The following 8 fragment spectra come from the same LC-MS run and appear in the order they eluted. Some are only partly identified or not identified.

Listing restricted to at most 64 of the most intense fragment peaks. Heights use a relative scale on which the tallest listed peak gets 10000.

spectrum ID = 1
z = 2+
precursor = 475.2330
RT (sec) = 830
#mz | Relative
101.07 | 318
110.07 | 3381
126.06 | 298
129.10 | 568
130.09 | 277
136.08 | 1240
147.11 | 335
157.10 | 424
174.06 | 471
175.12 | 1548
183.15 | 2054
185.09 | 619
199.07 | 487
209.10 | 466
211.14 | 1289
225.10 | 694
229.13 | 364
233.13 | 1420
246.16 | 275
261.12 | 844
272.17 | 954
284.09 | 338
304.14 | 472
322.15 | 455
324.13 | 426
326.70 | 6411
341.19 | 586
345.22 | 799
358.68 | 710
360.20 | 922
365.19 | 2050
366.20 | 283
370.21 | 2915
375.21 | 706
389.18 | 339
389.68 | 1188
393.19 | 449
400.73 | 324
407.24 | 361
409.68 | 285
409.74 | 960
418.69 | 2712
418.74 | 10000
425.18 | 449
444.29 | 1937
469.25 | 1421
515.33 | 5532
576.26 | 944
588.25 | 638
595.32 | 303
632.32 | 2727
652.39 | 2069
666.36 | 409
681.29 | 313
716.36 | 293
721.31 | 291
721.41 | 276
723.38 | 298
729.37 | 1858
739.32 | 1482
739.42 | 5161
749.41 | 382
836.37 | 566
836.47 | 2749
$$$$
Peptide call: LPYQC[+57.0215]P[+15.9949]R
P(correct): 0.25
Alternative assignments: another sequence or form (prob. 0.75)
Marked peaks: 175.12 = y1 | 576.26 = y4 | 739.32 = y5 | 836.37 = y6 | 418.69 = y6++ | 211.14 = b2 | 183.15 = a2 | 101.07 = imm. Q | 136.08 = imm. Y

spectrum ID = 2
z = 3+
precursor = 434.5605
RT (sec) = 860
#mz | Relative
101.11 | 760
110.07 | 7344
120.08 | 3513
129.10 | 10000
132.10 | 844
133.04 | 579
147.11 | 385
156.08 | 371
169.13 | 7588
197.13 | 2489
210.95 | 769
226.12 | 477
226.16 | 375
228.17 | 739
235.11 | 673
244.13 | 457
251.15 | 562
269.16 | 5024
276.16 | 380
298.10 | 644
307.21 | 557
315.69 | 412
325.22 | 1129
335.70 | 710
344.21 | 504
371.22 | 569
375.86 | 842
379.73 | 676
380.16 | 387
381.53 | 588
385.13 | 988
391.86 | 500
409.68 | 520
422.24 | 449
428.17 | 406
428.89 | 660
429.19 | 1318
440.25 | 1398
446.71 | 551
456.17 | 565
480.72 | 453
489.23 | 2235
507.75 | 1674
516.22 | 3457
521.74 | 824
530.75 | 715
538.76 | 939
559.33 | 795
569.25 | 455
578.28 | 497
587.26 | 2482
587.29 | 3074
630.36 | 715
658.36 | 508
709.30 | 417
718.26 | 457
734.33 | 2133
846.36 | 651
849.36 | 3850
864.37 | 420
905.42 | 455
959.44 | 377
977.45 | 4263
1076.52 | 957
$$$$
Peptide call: KPVKDFASC[+57.0215]HL
P(correct): 0.99
Marked peaks: 132.10 = y1 | 269.16 = y2 | 429.19 = y3 | 516.22 = y4 | 587.26 = y5 | 734.33 = y6 | 849.36 = y7 | 977.45 = y8 | 489.23 = y8++ | 1076.52 = y9 | 538.76 = y9++ | 587.29 = y10++ | 391.86 = y10+++ | 226.16 = b2 | 325.22 = b3 | 251.15 = y2-H2O | 569.25 = y5-H2O | 959.44 = y8-H2O | 480.72 = y8-NH3++ | 578.28 = y10-H2O++ | 307.21 = b3-H2O | 276.16 = b5-NH3++ | 101.11 = a1 | 428.89 = parent-NH3+++ | 169.13 = internal PV-CO | 197.13 = internal PV | 228.17 = internal VK | 244.13 = internal KD | 298.10 = internal C[+57.0215]H | 385.13 = internal SC[+57.0215]H | 440.25 = internal PVKD | 456.17 = internal ASC[+57.0215]H | 658.36 = internal PVKDFA | 110.07 = imm. H | 120.08 = imm. F | 133.04 = imm. C(cam)

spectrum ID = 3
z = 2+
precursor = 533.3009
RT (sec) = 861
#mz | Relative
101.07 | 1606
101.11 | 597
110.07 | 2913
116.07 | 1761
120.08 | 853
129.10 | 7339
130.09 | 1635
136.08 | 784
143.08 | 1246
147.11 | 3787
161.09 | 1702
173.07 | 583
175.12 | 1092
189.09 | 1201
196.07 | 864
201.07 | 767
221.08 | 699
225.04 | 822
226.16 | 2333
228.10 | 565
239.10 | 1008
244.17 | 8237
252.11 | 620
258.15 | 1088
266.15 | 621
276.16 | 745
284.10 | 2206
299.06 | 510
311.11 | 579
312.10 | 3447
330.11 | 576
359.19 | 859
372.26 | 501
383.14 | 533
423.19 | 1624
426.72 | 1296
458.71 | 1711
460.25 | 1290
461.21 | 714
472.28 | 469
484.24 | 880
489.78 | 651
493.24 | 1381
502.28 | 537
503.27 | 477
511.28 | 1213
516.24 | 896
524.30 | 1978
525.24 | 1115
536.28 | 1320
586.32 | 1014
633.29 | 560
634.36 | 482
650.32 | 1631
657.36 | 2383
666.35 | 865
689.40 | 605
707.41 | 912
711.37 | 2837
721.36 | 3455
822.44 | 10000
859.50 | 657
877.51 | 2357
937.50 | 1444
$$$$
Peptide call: STGIEAIKPK with a sodium ion in place of a proton (+21.982 Da) (unlocalised)
P(correct): 0.90
Marked peaks: 147.11 = y1 | 244.17 = y2 | 372.26 = y3 | 707.41 = y6 | 877.51 = y8 | 489.78 = y9++ | 189.09 = b2 | 359.19 = b4 | 822.44 = b8 | 460.25 = b9++ | 129.10 = y1-H2O | 130.09 = y1-NH3 | 226.16 = y2-H2O | 689.40 = y6-H2O | 859.50 = y8-H2O | 228.10 = b3-H2O | 161.09 = a2 | 524.30 = parent-H2O++ | 101.11 = imm. K

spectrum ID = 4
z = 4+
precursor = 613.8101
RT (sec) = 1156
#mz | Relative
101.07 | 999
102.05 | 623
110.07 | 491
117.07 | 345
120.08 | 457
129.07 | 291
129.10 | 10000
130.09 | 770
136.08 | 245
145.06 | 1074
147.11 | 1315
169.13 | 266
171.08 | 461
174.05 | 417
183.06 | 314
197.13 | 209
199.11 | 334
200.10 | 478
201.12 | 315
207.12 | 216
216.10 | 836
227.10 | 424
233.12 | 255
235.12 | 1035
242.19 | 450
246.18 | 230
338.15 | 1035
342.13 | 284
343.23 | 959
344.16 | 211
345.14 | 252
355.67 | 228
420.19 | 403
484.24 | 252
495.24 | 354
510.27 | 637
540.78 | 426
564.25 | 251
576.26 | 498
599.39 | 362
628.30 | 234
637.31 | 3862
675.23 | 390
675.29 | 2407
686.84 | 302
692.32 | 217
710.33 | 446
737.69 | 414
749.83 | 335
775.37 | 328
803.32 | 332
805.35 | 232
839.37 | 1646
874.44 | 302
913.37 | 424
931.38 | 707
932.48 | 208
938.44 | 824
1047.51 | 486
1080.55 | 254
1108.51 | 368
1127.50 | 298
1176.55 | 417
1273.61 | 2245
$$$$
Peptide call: IKPHLM[+15.9949]SQEVPEDW[+31.9898]DKQPVK
P(correct): 0.75
Alternative assignments: IKP[+15.9949]HLMSQEVPEDW[+31.9898]DKQPVK (prob. 0.05); IKPH[+15.9949]LMSQEVPEDW[+31.9898]DKQPVK (prob. 0.05)
Same sequence; the site is what is uncertain.
Marked peaks, assuming the first: 147.11 = y1 | 246.18 = y2 | 343.23 = y3 | 599.39 = y5 | 932.48 = y7 | 1047.51 = y8 | 1176.55 = y9 | 1273.61 = y10 | 637.31 = y10++ | 686.84 = y11++ | 737.69 = y18+++ | 242.19 = b2 | 1080.55 = b9 | 540.78 = b9++ | 129.10 = y1-H2O | 130.09 = y1-NH3 | 628.30 = y10-H2O++ | 342.13 = internal PED | 345.14 = internal SQE | 495.24 = internal PHLM[+15.9949] | 675.23 = internal PEDW[+31.9898]D | 710.33 = internal PHLM[+15.9949]SQ | 803.32 = internal PEDW[+31.9898]DK | 101.07 = imm. Q | 102.05 = imm. E | 110.07 = imm. H

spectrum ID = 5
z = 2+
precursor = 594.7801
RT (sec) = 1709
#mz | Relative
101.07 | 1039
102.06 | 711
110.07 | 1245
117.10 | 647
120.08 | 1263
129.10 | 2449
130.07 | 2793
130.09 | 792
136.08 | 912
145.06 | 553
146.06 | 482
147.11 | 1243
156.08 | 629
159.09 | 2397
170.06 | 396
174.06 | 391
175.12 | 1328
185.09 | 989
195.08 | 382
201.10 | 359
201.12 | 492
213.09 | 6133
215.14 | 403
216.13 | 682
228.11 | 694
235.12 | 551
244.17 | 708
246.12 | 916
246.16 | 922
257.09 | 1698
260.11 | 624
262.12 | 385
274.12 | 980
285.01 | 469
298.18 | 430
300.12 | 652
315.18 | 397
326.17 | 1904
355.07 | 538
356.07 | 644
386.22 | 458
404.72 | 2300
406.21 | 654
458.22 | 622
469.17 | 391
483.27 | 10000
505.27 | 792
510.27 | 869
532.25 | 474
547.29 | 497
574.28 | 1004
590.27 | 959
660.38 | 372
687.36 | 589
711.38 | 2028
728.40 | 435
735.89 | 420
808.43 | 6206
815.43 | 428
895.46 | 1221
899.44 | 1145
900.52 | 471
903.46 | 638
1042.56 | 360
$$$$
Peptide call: WSP[+15.9949]DIPAC[+57.0215]AR
P(correct): 0.35
Alternative assignments: another sequence or form (prob. 0.65)
Marked peaks: 175.12 = y1 | 246.16 = y2 | 574.28 = y5 | 687.36 = y6 | 458.22 = y8++ | 274.12 = b2 | 246.12 = a2 | 159.09 = imm. W

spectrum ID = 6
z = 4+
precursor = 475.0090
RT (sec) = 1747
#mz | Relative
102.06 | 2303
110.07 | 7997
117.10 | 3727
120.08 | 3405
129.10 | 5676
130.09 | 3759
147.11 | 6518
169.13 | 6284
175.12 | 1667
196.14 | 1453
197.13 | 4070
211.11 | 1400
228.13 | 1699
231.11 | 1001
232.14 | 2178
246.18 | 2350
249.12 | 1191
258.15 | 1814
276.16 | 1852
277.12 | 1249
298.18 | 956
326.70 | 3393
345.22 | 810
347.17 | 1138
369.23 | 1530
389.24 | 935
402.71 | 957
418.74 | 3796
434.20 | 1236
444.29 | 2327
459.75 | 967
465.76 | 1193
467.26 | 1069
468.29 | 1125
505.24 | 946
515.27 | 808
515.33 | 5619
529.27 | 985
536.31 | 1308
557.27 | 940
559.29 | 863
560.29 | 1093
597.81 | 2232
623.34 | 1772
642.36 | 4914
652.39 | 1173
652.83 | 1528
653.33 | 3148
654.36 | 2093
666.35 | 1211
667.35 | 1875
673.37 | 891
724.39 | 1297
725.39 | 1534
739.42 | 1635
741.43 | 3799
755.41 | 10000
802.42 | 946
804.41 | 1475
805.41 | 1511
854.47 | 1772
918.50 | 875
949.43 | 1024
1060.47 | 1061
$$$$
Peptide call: KFKDAPDGPTVVLT[-18.0106]VDGR
P(correct): 0.35
Alternative assignments: KFKDAPDGPTVVLTVD[-18.0106]GR (prob. 0.05); another sequence or form (prob. 0.60)
Same sequence; the site is what is uncertain.
Marked peaks, assuming the first: 175.12 = y1 | 232.14 = y2 | 347.17 = y3 | 529.27 = y5 | 642.36 = y6 | 741.43 = y7 | 802.42 = b7 | 120.08 = imm. F

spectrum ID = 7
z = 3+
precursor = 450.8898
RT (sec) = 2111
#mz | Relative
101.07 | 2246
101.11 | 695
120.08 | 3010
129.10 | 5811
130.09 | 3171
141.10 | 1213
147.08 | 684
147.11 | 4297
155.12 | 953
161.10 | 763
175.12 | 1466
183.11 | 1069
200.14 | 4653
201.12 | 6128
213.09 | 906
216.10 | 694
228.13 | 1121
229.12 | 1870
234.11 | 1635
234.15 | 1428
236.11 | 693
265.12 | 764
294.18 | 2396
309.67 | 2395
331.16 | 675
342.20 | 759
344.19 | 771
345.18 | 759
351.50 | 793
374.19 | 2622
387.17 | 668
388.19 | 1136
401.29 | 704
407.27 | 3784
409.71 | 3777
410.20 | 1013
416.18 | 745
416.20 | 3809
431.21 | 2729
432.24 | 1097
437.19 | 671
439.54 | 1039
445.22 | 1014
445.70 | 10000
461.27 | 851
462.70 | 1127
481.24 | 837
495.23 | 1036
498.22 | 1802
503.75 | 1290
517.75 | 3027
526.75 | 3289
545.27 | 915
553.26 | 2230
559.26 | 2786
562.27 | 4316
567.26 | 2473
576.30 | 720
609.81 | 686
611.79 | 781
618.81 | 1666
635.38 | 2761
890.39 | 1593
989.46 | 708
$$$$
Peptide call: NLAPLVEDVQSK with a calcium ion in place of two protons (+37.947 Da); the site is not settled
P(correct): 0.90
Marked peaks: 147.11 = y1 | 234.15 = y2 | 461.27 = y4 | 576.30 = y5 | 526.75 = y9++ | 351.50 = y9+++ | 562.27 = y10++ | 618.81 = y11++ | 228.13 = b2 | 890.39 = b8 | 989.46 = b9 | 129.10 = y1-H2O | 130.09 = y1-NH3 | 344.19 = y3-H2O | 345.18 = y3-NH3 | 517.75 = y9-H2O++ | 553.26 = y10-H2O++ | 609.81 = y11-H2O++ | 200.14 = a2 | 445.22 = parent-NH3+++ | 101.07 = imm. Q | 101.11 = imm. K

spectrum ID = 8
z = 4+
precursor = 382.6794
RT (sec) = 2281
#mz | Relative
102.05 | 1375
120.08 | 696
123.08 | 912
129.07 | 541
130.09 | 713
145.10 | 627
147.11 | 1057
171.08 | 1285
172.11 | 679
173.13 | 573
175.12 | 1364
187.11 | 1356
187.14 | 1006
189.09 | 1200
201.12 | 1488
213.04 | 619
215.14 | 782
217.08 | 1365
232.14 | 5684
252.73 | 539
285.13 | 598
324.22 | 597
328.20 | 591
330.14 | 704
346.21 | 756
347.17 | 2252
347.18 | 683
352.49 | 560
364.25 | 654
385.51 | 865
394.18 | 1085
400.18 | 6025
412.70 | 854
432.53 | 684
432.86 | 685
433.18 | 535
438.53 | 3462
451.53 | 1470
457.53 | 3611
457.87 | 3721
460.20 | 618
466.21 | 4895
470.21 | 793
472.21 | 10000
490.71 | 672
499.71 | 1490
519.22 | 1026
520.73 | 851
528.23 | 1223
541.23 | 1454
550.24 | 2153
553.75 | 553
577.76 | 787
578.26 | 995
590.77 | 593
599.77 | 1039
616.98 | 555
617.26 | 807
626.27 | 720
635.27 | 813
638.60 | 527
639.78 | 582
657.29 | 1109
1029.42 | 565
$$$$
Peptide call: ITDVTSGLLGGEDGR plus a calcium ion in place of two protons (+37.947 Da), site not determined
P(correct): 0.90
Marked peaks: 175.12 = y1 | 232.14 = y2 | 347.17 = y3 | 499.71 = y10++ | 550.24 = y11++ | 599.77 = y12++ | 657.29 = y13++ | 215.14 = b2 | 330.14 = y3-NH3 | 490.71 = y10-H2O++ | 541.23 = y11-H2O++ | 590.77 = y12-H2O++ | 187.14 = a2

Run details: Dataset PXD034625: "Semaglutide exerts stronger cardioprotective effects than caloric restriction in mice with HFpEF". Source organism: Mus musculus. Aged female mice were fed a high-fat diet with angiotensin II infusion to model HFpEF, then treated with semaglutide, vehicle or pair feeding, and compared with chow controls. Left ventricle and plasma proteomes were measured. Experimental condition: material: blood plasma. The proteins had been digested by trypsin. For these spectra the fragmentation method was HCD.